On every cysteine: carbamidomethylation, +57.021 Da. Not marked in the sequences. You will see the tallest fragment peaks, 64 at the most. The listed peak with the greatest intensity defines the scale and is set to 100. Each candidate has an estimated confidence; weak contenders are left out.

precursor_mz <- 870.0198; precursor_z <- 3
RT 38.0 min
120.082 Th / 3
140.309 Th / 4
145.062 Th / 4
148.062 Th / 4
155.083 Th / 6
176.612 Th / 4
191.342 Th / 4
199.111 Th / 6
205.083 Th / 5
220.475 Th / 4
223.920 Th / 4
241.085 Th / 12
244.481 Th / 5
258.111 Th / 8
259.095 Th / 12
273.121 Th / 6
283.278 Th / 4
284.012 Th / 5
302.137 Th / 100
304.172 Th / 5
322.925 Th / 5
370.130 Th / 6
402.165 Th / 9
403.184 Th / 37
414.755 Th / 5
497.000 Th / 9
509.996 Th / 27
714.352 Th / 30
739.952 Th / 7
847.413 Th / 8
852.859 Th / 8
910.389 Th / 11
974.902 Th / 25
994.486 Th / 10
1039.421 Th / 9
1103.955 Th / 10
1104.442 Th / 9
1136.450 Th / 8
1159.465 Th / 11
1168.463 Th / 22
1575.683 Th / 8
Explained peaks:
* 120.08 = immonium F
* 145.06 = b2
* 148.06 = y1
* 155.08 = internal PG
* 199.11 = internal TP
* 205.08 = y2
* 241.09 = internal EE-18
* 258.11 = internal QE
* 259.10 = internal EE
* 273.12 = b3
* 302.14 = y3
* 402.17 = b4
* 403.18 = y4
* 847.41 = y8
* 852.86 = y15^2
* 910.39 = y16^2
* 974.90 = y17^2
* 994.49 = y9
* 1039.42 = y18^2
* 1103.96 = y19^2
* 1159.47 = y20-18^2
* 1168.46 = y20^2
* 1575.68 = y14
Candidates, best first:
1. GSQEEEEDEDDSYTFHHGITPGE, probability 99%
Modified residues: none | Calculated mass: 2607.0157 Da | Precursor mass error: +8.4 ppm | Cleavages seen: 14 of 22 | Source protein: Potassium voltage-gated channel subfamily A member 6 (KCNA6, P17658) | Taxon: Homo sapiens | Order not shown by the fragments: G1-S2, D10-T14, H16-I19

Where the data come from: The specimen is from Homo sapiens. Fragmentation technique: HCD.